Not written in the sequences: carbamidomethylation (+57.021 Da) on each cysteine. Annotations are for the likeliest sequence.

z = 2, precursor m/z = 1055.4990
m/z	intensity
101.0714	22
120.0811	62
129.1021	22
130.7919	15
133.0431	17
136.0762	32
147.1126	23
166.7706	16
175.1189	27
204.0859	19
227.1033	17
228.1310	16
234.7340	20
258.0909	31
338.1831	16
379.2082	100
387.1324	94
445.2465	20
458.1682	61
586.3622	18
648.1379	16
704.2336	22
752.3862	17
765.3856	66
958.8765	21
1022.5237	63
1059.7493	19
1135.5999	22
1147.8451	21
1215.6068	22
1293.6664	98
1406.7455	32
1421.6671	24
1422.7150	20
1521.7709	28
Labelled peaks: y1 = 175.12, y3 = 379.21, y7 = 765.39, y10 = 1022.52, y11 = 1135.60, y13 = 1293.67, y14 = 1406.75, y15 = 1521.77, b2 = 258.09, b3 = 387.13, b4 = 458.17, b6 = 704.23, y15-H2O^2 = 752.39, a1 = 133.04, int. PE = 227.10, int. GIG = 228.13, imm. F = 120.08
Sequence: CPEAMDLGTLSGIGTLDGFR
Match probability: 0.99
Mods: only the fixed ones
Molecular formula: C89H144N24O31S2
Calculated monoisotopic mass: 2108.9871 Da
Mass error: -1.7 ppm
Matched intensity: 68%
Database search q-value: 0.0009
From protein: Fibrinogen alpha chain (FGA, P02671)
Protein positions: 491-510
Protein's organism: Homo sapiens
Precursor neutral mass: 2108.983 Da
Peptide ends: one end was not made by the enzyme

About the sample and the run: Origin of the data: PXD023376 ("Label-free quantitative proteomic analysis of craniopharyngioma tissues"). Sample source (organism): Homo sapiens. Conditions of this sample: material: tumor tissue; clinical group: papillary craniopharyngioma. Digest: trypsin. Tandem mass spectra were obtained on Q Exactive Plus by means of HCD fragmentation.